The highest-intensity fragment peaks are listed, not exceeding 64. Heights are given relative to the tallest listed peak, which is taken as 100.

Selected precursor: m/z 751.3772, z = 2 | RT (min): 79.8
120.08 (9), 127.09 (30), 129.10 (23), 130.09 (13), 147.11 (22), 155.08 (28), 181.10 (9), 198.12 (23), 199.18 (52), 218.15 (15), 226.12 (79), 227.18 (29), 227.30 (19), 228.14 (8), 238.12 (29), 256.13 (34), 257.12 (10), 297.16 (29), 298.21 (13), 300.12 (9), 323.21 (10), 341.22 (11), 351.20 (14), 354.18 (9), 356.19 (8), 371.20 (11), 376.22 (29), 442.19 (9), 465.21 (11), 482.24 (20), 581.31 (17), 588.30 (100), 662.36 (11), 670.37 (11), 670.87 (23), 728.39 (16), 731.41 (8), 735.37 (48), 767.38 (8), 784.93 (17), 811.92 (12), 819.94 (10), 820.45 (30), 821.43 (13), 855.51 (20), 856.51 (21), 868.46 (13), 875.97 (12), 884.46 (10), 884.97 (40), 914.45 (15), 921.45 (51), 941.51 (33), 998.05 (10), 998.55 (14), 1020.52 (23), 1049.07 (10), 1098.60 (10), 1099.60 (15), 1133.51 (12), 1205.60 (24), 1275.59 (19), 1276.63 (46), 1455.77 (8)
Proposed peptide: PQAGQVWFPDSAAK (99%)
PTMs: none
Formula: C69H100N18O20
Calculated monoisotopic mass: 1500.7361 Da
Mass error: +2.5 ppm
Share of listed intensity explained: 49%
Cleavages seen: 10 of 13
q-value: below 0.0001
Neutral mass: 1500.740 Da
Specificity: one end was not made by the enzyme
Order taken from the database: P1-Q2, P9-D10, S11-A12
Matched peaks: 147.11 = y1, 218.15 = y2, 376.22 = y4, 588.30 = y6, 735.37 = y7, 921.45 = y8, 1020.52 = y9, 1205.60 = y11, 1276.63 = y12, 226.12 = b2, 297.16 = b3, 354.18 = b4, 482.24 = b5, 581.31 = b6, 767.38 = b7, 914.45 = b8, 129.10 = y1-H2O, 130.09 = y1-NH3, 465.21 = b5-NH3, 198.12 = a2, 228.14 = internal-QV, 257.12 = internal-QAG, 300.12 = internal-PDS, 356.19 = internal-AGQV, 442.19 = internal-PDSAA, 120.08 = Imm-F

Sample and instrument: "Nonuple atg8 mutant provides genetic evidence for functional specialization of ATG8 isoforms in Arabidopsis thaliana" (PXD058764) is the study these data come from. The sample analysed here came from Arabidopsis thaliana. For digestion, trypsin was used. Spectra were acquired by HCD fragmentation; the instrument was Orbitrap Exploris 480.